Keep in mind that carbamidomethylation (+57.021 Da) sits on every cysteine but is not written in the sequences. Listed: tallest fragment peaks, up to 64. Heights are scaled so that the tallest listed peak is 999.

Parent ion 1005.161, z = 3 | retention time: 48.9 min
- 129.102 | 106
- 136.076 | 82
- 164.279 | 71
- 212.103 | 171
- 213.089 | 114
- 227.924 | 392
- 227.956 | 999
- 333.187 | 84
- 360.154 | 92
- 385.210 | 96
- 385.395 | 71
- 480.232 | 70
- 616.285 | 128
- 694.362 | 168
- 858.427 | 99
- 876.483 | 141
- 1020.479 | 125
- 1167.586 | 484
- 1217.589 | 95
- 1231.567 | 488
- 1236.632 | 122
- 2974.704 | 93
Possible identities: {"GVKVDYLTPDFPSLSYPNYYTLM(ox)TGR": "60%", "anything else": "40%"}
Peak labels:
- 129.102 | 106 = a2
- 136.076 | 82 = imm(Y)
- 164.279 | 71 = ?
- 212.103 | 171 = ?
- 213.089 | 114 = ?
- 227.924 | 392 = ?
- 227.956 | 999 = ?
- 333.187 | 84 = y3
- 360.154 | 92 = int PDF
- 385.210 | 96 = int PSLS
- 385.395 | 71 = ?
- 480.232 | 70 = y4
- 616.285 | 128 = y10++
- 694.362 | 168 = y6
- 858.427 | 99 = ?
- 876.483 | 141 = b8
- 1020.479 | 125 = y8
- 1167.586 | 484 = ?
- 1217.589 | 95 = ?
- 1231.567 | 488 = y10
- 1236.632 | 122 = ?
- 2974.704 | 93 = ?

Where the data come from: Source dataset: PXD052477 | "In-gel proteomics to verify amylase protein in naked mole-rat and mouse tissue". The study's record names Mus musculus and Heterocephalus glaber. Experimental condition: extract: in-gel tryptic digest. Digestion enzyme: trypsin. Fragment spectra were generated by HCD and measured on Orbitrap Exploris 480.